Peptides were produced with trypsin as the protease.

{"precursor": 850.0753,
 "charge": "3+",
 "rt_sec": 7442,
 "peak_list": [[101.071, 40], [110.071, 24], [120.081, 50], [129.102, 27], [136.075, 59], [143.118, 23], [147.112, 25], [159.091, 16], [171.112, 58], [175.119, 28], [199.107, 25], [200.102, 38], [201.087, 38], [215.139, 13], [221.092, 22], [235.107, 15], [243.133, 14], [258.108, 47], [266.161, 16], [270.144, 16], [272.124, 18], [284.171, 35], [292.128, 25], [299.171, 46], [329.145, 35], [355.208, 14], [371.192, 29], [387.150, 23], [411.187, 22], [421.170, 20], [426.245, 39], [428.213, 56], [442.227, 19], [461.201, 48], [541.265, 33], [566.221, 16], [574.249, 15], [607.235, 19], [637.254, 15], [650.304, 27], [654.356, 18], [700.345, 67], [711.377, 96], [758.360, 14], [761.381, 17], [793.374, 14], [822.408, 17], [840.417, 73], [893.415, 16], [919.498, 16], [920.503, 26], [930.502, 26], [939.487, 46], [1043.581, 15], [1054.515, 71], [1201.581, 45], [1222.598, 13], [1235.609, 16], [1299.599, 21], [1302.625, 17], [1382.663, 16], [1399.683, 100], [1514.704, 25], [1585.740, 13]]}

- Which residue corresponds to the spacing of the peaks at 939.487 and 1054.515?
  The gap is 115.028, which matches aspartate (D), residue mass 115.027.

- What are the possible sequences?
  TAQELGYAEADPTFDVEGIDAAHK
Confidence in the match: fairly confident

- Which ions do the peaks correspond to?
  101.071 Q immonium, 110.071 H immonium, 120.081 F immonium, 129.102 y1-H2O, 136.075 Y immonium, 143.118 int. LG-CO, 147.112 y1, 171.112 int. LG, 199.107 int. PT, 200.102 int. AQ, 201.087 int. AE, 215.139 int. EL-CO, 221.092 int. GY, 235.107 int. YA, 243.133 int. EL, 258.108 int. QE, 266.161 y2-H2O, 272.124 int. AEA, 284.171 y2, 292.128 int. GYA, 329.145 int. AQE, 355.208 y3, 371.192 int. QEL, 387.150 int. AEAD, 421.170 int. GYAE, 426.245 y4, 428.213 int. QELG, 442.227 int. AQEL, 461.201 int. DPTF, 654.356 y6, 700.345 y13++, 711.377 y7, 793.374 y15++, 822.408 y8-H2O, 840.417 y8, 893.415 y17++, 939.487 y9, 1054.515 y10, 1201.581 y11, 1302.625 y12, 1382.663 y13-NH3, 1399.683 y13, 1514.704 y14, 1585.740 y15

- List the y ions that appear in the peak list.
  y1, y2, y3, y4, y6, y7, y8, y9, y10, y11, y12, y13, y14, y15 and y17.

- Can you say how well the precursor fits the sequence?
  Referenced to the computed m/z of 850.0661, the error is +10.8 ppm.